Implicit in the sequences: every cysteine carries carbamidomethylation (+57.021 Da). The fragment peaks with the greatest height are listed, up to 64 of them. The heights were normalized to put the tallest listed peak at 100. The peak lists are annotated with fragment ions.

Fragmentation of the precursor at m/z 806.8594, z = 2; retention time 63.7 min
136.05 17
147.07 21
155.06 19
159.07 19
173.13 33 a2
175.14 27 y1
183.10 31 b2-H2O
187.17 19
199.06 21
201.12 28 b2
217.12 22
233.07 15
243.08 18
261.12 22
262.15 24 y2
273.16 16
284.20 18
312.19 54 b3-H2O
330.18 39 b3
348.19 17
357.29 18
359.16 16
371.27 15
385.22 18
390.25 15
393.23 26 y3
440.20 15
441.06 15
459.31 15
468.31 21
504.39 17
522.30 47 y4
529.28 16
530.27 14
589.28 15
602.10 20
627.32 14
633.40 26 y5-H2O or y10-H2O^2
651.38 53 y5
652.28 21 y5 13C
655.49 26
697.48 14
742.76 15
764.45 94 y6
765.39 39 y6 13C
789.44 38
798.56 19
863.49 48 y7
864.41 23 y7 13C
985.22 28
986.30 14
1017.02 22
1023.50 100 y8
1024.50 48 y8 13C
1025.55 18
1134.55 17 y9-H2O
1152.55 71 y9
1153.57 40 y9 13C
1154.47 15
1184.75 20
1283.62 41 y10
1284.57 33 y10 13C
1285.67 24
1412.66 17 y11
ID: LSEMECVLEEMSR
Confidence: 99%
Chemical formula: C64H109N17O25S3
Theoretical neutral mass: 1611.6943 Da
Precursor mass error: +6.2 ppm
Bond coverage: 11 of 12
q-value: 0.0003
Taxon: Trypanosoma brucei
Order not shown by the fragments: L1-S2

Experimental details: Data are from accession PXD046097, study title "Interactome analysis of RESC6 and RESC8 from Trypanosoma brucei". Taxonomy: Trypanosoma brucei. Conditions of this sample: strain: procyclic form 29-13; material: mitochondrial extract; extract: streptavidin pulldown of biotinylated proteins; genotype: RESC8-TurboID, RESC14 RNAi. enzyme=trypsin. Which instrument and fragmentation? Orbitrap Fusion Lumos and HCD. Fragment tolerance: 0.5 m/z.